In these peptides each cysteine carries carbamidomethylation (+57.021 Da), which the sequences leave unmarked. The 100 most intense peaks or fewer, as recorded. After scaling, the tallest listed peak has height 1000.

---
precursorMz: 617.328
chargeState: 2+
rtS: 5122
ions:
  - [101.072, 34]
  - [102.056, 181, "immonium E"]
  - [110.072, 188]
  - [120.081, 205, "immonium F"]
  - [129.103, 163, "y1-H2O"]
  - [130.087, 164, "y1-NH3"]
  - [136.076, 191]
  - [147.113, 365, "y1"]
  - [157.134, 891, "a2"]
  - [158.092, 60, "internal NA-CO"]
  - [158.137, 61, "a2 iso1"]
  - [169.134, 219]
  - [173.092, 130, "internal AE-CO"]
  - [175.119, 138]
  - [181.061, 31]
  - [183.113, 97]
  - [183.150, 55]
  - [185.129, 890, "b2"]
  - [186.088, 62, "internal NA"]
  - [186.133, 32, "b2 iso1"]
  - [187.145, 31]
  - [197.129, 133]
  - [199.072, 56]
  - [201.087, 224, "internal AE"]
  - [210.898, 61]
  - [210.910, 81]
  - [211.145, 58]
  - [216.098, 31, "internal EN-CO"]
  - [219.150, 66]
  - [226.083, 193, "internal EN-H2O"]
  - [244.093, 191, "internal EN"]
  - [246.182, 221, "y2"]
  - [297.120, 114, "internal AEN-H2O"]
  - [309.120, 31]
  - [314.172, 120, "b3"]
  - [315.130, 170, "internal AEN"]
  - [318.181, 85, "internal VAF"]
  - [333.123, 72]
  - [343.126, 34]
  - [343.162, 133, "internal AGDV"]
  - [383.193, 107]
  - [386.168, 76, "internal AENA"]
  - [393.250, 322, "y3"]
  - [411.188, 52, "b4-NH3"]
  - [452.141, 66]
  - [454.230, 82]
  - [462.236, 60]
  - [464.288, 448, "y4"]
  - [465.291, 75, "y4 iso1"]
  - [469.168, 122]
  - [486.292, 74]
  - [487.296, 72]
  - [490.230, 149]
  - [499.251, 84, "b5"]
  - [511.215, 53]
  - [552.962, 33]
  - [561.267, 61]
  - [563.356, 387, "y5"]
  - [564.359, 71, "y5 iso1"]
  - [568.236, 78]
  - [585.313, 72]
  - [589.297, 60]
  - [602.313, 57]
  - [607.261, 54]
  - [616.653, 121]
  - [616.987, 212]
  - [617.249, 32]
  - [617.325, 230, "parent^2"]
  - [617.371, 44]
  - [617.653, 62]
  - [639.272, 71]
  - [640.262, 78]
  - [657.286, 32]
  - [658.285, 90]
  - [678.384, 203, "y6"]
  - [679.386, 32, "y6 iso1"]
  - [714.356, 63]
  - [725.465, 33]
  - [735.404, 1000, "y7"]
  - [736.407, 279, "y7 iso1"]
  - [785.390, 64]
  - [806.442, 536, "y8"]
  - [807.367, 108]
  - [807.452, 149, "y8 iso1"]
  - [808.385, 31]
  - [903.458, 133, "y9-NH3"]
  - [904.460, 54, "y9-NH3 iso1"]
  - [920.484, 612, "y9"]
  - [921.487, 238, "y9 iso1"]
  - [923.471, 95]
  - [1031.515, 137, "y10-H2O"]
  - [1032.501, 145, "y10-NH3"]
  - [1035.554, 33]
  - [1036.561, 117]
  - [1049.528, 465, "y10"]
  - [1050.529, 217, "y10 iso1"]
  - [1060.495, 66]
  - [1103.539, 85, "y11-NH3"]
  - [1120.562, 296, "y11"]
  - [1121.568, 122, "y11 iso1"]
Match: LAENAGDVAFVK
Match confidence: almost certain
Also possible: nothing close
PTMs: none
Calculated monoisotopic mass: 1232.6401 Da
Explained intensity: 73%
Source protein: Lactotransferrin (LTF, P02788)
Protein positions: 554-565
Organism: Homo sapiens
Neutral mass: 1232.641 Da
Order not fixed by the main ion series: none

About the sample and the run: Organism(s): Homo sapiens. The sample: material: stimulated saliva; extract: LysC and trypsin digest; method: nano-LC C18 reversed phase, Q Exactive HF, top12 DDA HCD. MS/MS fragmentation: HCD.